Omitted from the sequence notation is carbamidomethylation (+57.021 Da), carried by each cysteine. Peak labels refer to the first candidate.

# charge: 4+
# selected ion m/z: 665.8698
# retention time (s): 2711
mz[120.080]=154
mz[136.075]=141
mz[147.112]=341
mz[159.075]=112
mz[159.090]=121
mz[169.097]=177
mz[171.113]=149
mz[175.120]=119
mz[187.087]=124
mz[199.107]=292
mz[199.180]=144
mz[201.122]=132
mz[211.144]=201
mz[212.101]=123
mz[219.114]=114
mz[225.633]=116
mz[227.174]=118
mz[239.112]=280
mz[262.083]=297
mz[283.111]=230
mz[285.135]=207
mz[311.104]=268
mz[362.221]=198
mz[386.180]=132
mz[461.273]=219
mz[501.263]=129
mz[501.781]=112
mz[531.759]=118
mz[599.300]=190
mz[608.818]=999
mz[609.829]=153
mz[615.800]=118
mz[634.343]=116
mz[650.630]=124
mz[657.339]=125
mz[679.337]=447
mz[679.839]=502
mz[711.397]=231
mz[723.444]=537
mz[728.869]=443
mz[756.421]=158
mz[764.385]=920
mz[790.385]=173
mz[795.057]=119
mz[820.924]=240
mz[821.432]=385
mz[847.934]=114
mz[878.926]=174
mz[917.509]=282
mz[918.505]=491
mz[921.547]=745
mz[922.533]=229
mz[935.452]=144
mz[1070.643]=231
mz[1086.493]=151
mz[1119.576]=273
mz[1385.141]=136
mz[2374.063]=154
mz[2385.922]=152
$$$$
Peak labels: 147.112 (y1); 723.444 (y7); 362.221 (y7++); 921.547 (y9); 461.273 (y9++); 285.135 (b2); 386.180 (b3); 599.300 (b6); 679.337 (b13++); 728.869 (b14++); 764.385 (b15++); 820.924 (b16++); 120.080 (imm. F); 679.839 (b13++ M+1); 821.432 (b16++ M+1)
Proposed peptide: HFTAAAPAPHVEQVALVPTPPTLAPK, 0.90
Modified residues: none | From protein: Protein transport protein sec16 (sec-16a.2, H2KZQ8) | Species: Caenorhabditis elegans | Residues the ladder does not order: H1-F2, P7-Q13, P18-T19, P20-P25

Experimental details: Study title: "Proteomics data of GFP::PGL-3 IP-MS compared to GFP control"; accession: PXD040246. Sample species: Caenorhabditis elegans. Experimental condition: material: embryos; treatment: heat stress (26 °C); extract: GFP-Trap immunoprecipitation. Protein cleavage by trypsin. Mass spectrometer: Orbitrap Exploris 480. Fragmentation method: HCD.